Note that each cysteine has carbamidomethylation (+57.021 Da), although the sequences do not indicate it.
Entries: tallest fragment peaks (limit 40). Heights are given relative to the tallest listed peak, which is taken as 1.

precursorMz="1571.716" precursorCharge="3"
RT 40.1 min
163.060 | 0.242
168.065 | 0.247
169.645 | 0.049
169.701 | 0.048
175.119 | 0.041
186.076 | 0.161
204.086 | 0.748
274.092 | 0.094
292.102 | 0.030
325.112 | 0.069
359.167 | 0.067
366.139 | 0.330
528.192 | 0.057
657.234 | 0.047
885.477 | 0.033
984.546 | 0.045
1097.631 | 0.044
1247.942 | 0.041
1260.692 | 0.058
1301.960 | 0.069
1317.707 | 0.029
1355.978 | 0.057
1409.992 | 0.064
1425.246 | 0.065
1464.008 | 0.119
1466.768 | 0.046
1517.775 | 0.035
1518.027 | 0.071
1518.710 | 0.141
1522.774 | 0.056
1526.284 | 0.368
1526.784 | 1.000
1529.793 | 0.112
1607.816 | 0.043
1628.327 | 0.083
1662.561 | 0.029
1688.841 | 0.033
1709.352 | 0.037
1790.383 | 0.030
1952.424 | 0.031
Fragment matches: none
Hits: unassigned
Measured neutral mass: 4712.126 Da

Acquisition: The digestion used trypsin. Fragmentation method: HCD.